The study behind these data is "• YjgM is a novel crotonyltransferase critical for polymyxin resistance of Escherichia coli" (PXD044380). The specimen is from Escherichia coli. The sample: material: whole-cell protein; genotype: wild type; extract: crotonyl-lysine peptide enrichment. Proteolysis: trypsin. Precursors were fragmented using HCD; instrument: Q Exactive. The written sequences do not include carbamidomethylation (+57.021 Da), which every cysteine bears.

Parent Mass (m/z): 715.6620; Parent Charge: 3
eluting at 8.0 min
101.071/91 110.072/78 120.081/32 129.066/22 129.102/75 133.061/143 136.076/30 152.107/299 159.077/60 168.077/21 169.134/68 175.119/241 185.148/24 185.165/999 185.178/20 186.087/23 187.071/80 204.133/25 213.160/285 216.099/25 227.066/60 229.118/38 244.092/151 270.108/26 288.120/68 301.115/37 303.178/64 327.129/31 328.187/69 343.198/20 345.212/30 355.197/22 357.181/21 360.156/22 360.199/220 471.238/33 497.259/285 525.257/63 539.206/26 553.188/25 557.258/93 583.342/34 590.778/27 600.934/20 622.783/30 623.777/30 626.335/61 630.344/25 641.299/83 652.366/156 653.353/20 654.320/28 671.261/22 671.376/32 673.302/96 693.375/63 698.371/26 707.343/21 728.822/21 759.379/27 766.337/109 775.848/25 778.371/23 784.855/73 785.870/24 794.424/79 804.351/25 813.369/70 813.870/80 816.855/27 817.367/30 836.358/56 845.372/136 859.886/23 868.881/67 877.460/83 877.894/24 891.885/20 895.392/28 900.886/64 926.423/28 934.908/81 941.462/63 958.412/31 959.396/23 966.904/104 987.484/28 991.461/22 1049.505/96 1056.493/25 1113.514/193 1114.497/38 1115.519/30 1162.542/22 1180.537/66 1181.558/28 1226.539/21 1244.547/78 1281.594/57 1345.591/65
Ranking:
- VIDQGTGETMGDM(+15.99)TK(+68.03)HGQR: 99%
Protein: GTPase Obg (obg, Q8X9K7)
Location: 96-114
Organism: Escherichia coli
Peak annotations:
175.12 → y1
303.18 → y2
360.20 → y3
497.26 → y4
693.38 → y5
794.42 → y6
941.46 → y7
471.24 → y7²⁺
1056.49 → y8
1113.51 → y9
557.26 → y9²⁺
1244.55 → y10
622.78 → y10²⁺
1345.59 → y11
673.30 → y11²⁺
766.34 → y13²⁺
816.86 → y14²⁺
845.37 → y15²⁺
966.90 → y17²⁺
213.16 → b2
328.19 → b3
877.46 → y7-CH4SO
1049.51 → y9-CH4SO
525.26 → y9-CH4SO²⁺
1226.54 → y10-H2O
590.78 → y10-CH4SO²⁺
1281.59 → y11-CH4SO
728.82 → y12-H2O²⁺
784.86 → y14-CH4SO²⁺
813.37 → y15-CH4SO²⁺
836.36 → y15-H2O²⁺
900.89 → y16-NH3²⁺
934.91 → y17-CH4SO²⁺
958.41 → y17-NH3²⁺
185.17 → a2
159.08 → int. GT
186.09 → int. QG
187.07 → int. GE
216.10 → int. GTG
229.12 → int. ID
244.09 → int. DQ
270.11 → int. TGE-H2O
288.12 → int. TGE
301.12 → int. DQG
101.07 → imm Q
110.07 → imm H
813.87 → y15-CH4SO²⁺ iso1